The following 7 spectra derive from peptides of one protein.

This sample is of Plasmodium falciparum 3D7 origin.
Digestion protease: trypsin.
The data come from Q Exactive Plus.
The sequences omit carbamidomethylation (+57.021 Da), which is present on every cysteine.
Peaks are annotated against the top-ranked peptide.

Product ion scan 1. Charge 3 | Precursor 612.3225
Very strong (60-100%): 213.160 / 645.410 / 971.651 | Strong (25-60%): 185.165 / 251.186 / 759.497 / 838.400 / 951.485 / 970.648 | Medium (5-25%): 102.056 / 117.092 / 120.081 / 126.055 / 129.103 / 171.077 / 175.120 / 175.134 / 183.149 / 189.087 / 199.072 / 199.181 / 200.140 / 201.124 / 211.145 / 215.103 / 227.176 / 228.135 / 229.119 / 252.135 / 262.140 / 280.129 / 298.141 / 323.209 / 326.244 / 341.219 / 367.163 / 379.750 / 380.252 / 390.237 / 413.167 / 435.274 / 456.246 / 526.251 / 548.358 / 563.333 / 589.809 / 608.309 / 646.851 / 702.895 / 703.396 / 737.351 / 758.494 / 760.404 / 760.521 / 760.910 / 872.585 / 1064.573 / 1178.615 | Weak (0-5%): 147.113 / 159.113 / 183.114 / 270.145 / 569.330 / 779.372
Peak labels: 147.113 = y1+, 262.140 = y2+, 390.237 = y3+, 608.309 = y5+, 737.351 = y6+, 838.400 = y7+, 951.485 = y8+, 1064.573 = y9+, 1178.615 = y10+, 589.809 = y10++, 702.895 = y12++, 760.404 = y13++, 129.103 = y1-H2O+, 252.135 = y4-H2O++, 199.072 = b2-H2O+, 298.141 = b3-H2O+, 413.167 = b4-H2O+, 526.251 = b5-H2O+, 102.056 = a1+, 189.087 = a2+, 341.219 = internal LLN, 456.246 = internal DLLN, 703.396 = y12++ isotope, 760.910 = y13++ isotope
ID: ESVDLLNLLTESMKDK
Posterior probability: 0.99
Not ruled out: none

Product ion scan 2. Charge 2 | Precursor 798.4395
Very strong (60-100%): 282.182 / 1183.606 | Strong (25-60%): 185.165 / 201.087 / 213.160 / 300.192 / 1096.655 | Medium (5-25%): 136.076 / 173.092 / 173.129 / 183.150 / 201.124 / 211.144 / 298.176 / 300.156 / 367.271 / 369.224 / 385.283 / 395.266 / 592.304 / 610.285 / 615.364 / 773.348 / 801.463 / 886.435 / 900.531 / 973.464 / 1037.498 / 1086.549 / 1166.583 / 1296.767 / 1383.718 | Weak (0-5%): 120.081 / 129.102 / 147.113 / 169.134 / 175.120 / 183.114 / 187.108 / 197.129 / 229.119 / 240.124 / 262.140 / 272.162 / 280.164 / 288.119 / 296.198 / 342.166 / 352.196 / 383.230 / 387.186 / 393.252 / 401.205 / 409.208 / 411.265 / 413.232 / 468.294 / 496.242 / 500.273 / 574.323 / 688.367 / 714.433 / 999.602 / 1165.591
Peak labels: 147.113 = y1+, 262.140 = y2+, 409.208 = y3+, 496.242 = y4+, 610.285 = y5+, 773.348 = y6+, 886.435 = y7+, 973.464 = y8+, 1086.549 = y9+, 1183.606 = y10+, 592.304 = y10++, 1383.718 = y12+, 213.160 = b2+, 300.192 = b3+, 129.102 = y1-H2O+, 1165.591 = y10-H2O+, 1166.583 = y10-NH3+, 282.182 = b3-H2O+, 395.266 = b4-H2O+, 185.165 = a2+, 173.129 = internal SI-CO, 183.114 = internal SI-H2O, 183.150 = internal IP-CO, 187.108 = internal VS, 201.124 = internal SI, 211.144 = internal IP, 280.164 = internal SIP-H2O, 298.176 = internal SIP, 574.323 = internal PISLY, 688.367 = internal PISLYN, 120.081 = F immonium, 136.076 = Y immonium
ID: IVSIPISLYNSFDK
Posterior probability: 0.99
Not ruled out: none

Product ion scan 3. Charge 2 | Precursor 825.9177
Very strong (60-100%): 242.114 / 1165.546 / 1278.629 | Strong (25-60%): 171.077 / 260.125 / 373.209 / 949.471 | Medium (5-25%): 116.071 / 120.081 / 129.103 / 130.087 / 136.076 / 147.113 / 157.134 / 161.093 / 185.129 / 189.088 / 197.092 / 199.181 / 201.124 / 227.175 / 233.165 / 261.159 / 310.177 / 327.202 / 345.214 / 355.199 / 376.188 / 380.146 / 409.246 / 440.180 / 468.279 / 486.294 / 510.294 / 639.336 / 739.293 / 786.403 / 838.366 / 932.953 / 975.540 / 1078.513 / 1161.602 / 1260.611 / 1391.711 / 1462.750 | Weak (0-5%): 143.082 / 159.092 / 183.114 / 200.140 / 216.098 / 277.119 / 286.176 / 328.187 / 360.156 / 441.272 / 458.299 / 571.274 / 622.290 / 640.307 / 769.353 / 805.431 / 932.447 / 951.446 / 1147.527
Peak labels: 147.113 = y1+, 310.177 = y2+, 409.246 = y3+, 510.294 = y4+, 639.336 = y5+, 786.403 = y6+, 949.471 = y7+, 1078.513 = y8+, 1165.546 = y9+, 1278.629 = y10+, 1391.711 = y11+, 1462.750 = y12+, 189.088 = b2+, 260.125 = b3+, 373.209 = b4+, 486.294 = b5+, 129.103 = y1-H2O+, 130.087 = y1-NH3+, 932.447 = y7-NH3+, 1147.527 = y9-H2O+, 1260.611 = y10-H2O+, 171.077 = b2-H2O+, 242.114 = b3-H2O+, 355.199 = b4-H2O+, 468.279 = b5-H2O+, 161.093 = a2+, 345.214 = a4+, 458.299 = a5+, 157.134 = internal AI-CO, 183.114 = internal LS-H2O, 185.129 = internal AI, 199.181 = internal IL-CO, 201.124 = internal LS, 227.175 = internal IL, 277.119 = internal FE, 286.176 = internal TAI, 380.146 = internal SEY, 440.180 = internal EYF, 120.081 = F immonium, 136.076 = Y immonium
ID: STAILSEYFETVYK
Posterior probability: 0.99
Not ruled out: none

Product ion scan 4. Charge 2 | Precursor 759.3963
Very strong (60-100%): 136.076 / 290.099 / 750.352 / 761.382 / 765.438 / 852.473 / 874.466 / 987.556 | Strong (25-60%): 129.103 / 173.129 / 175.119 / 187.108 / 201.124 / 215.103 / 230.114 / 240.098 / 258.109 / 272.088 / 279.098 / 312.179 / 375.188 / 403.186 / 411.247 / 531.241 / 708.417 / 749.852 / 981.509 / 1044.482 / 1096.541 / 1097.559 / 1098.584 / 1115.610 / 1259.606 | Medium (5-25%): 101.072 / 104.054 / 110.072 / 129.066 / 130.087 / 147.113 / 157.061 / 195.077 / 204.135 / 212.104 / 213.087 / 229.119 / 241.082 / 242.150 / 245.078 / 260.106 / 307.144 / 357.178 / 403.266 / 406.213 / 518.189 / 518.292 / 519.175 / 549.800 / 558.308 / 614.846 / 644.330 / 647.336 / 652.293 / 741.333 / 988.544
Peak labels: 147.113 = y1+, 403.266 = y3+, 518.292 = y4+, 647.336 = y5+, 761.382 = y6+, 874.466 = y7+, 987.556 = y8+, 1115.610 = y9+, 558.308 = y9++, 614.846 = y10++, 290.099 = b3+, 403.186 = b4+, 531.241 = b5+, 644.330 = b6+, 129.103 = y1-H2O+, 130.087 = y1-NH3+, 1098.584 = y9-NH3+, 549.800 = y9-NH3++, 157.061 = b2-H2O+, 272.088 = b3-H2O+, 375.188 = a4+, 357.178 = internal DIQ, 101.072 = Q immonium
ID: SSDIQIINEDQKK
Posterior probability: 0.99
Not ruled out: none
Likely also present: QEYDESGPSIVHR, charge 2, m/z 758.86; its peaks: 175.119 = y1+, 258.109 = b2+, 312.179 = y2+, 411.247 = y3+, 708.417 = y6+, 765.438 = y7+, 852.473 = y8+, 981.509 = y9+, 1096.541 = y10+, 1259.606 = y11+

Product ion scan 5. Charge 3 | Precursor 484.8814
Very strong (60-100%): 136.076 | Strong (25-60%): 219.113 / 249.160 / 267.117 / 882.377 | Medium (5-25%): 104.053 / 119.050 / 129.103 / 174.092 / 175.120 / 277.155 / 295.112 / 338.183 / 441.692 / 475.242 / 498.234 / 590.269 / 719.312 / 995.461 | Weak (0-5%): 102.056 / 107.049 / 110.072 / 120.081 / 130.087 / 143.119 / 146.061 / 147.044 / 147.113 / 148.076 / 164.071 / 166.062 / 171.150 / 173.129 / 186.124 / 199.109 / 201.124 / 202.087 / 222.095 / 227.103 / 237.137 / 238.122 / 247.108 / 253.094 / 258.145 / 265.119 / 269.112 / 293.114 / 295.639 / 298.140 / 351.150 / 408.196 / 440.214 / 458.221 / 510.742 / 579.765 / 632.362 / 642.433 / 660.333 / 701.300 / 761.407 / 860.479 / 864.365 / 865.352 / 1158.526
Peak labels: 175.120 = y1+, 338.183 = y2+, 475.242 = y3+, 238.122 = y3++, 590.269 = y4+, 295.639 = y4++, 719.312 = y5+, 882.377 = y6+, 441.692 = y6++, 995.461 = y7+, 498.234 = y7++, 1158.526 = y8+, 579.765 = y8++, 295.112 = b2+, 701.300 = y5-H2O+, 351.150 = y5-H2O++, 864.365 = y6-H2O+, 865.352 = y6-NH3+, 267.117 = a2+, 249.160 = internal YL-CO, 253.094 = internal DH, 265.119 = internal YE-CO, 277.155 = internal YL, 293.114 = internal YE, 408.196 = internal MYL, 102.056 = E immonium, 104.053 = M immonium, 110.072 = H immonium, 136.076 = Y immonium
ID: YMYLYEDHYR
Posterior probability: 0.99
Not ruled out: none

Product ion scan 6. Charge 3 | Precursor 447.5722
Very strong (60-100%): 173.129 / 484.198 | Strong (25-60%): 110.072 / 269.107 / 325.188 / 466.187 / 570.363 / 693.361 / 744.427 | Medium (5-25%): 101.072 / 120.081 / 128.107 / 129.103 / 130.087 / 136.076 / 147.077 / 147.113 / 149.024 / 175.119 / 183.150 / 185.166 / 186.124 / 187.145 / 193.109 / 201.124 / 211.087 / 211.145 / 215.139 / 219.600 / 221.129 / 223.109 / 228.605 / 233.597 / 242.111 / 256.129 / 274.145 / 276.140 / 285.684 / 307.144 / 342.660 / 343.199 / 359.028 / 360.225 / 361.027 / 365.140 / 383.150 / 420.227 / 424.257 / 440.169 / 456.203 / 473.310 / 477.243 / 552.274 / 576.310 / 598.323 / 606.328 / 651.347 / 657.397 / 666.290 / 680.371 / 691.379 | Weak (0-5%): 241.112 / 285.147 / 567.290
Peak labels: 147.113 = y1+, 360.225 = y3+, 473.310 = y4+, 570.363 = y5+, 285.684 = y5++, 657.397 = y6+, 744.427 = y7+, 269.107 = b2+, 383.150 = b3+, 484.198 = b4+, 342.660 = b6++, 129.103 = y1-H2O+, 130.087 = y1-NH3+, 343.199 = y3-NH3+, 365.140 = b3-H2O+, 466.187 = b4-H2O+, 233.597 = b4-H2O++, 241.112 = a2+, 456.203 = a4+, 173.129 = internal IS-CO, 183.150 = internal PI-CO, 187.145 = internal TI-CO, 201.124 = internal IS, 211.145 = internal PI, 215.139 = internal TI, 325.188 = internal PIN, 424.257 = internal PINV, 110.072 = H immonium
ID: HMNTISSPINVK
Posterior probability: 0.99
Not ruled out: none

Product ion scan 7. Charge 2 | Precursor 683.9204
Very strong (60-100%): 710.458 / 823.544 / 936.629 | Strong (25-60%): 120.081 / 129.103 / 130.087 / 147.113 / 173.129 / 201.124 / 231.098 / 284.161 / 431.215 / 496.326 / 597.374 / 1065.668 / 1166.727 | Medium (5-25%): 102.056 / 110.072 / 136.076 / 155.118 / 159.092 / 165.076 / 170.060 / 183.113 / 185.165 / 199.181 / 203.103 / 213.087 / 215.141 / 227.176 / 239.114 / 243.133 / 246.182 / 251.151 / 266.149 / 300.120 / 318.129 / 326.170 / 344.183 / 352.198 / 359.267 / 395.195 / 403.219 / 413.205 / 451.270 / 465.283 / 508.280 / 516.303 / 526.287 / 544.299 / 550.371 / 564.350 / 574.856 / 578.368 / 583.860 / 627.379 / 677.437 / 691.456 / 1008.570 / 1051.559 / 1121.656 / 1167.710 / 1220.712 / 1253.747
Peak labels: 147.113 = y1+, 246.182 = y2+, 359.267 = y3+, 496.326 = y4+, 597.374 = y5+, 710.458 = y6+, 823.544 = y7+, 936.629 = y8+, 1065.668 = y9+, 1166.727 = y10+, 583.860 = y10++, 1253.747 = y11+, 627.379 = y11++, 201.124 = b2+, 431.215 = b4+, 544.299 = b5+, 1008.570 = b9+, 1121.656 = b10+, 129.103 = y1-H2O+, 130.087 = y1-NH3+, 574.856 = y10-H2O++, 183.113 = b2-H2O+, 284.161 = b3-H2O+, 413.205 = b4-H2O+, 526.287 = b5-H2O+, 173.129 = a2+, 403.219 = a4+, 516.303 = a5+, 199.181 = internal LL-CO, 203.103 = internal TE-CO, 213.087 = internal TE-H2O, 215.141 = internal LT, 227.176 = internal LL, 231.098 = internal TE, 239.114 = internal TH, 243.133 = internal EL, 251.151 = internal HL, 300.120 = internal STE-H2O, 318.129 = internal STE, 326.170 = internal TEL-H2O, 344.183 = internal TEL, 352.198 = internal LTH, 451.270 = internal THLV, 465.283 = internal LLTH, 102.056 = E immonium, 110.072 = H immonium
ID: LSTELLLTHLVK
Posterior probability: 0.99
Not ruled out: none

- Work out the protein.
  ATP-dependent 6-phosphofructokinase (PF3D7_1128300, Q8II80).